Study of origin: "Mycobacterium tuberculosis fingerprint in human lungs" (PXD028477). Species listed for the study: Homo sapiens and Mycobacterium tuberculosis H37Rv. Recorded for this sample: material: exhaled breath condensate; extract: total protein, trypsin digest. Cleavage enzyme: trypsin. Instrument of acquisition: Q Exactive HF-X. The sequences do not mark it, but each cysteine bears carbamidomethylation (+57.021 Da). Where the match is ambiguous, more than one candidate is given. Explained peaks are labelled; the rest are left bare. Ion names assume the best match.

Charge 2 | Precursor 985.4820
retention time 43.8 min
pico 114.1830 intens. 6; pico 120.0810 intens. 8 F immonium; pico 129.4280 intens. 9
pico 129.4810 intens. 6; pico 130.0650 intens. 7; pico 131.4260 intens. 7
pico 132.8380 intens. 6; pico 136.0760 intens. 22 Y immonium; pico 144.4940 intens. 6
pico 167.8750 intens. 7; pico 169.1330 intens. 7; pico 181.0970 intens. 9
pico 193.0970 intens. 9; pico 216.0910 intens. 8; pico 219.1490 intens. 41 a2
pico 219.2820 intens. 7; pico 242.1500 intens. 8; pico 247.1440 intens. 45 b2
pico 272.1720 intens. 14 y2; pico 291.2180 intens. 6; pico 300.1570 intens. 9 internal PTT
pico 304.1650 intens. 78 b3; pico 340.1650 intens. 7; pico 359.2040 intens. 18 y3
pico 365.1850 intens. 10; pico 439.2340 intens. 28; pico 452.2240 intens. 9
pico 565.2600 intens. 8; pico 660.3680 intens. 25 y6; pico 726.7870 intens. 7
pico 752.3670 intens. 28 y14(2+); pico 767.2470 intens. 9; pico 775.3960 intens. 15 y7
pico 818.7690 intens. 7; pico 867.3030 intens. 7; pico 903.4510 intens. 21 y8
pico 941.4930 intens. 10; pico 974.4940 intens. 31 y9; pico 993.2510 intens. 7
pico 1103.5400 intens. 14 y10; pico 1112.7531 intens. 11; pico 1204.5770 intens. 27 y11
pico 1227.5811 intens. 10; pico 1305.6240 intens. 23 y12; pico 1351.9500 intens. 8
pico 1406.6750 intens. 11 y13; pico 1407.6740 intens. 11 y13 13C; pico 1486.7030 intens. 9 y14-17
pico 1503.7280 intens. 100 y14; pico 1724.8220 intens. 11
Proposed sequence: VFGYPTTTEAQDSTLSPR
Assignment confidence: near certain
Lower-ranked matches: none
PTMs: none | Elemental formula: C86H132N22O31 | Calculated mass: 1968.9429 Da | Cleavages seen: 13 of 17 | Observed mass: 1968.949 Da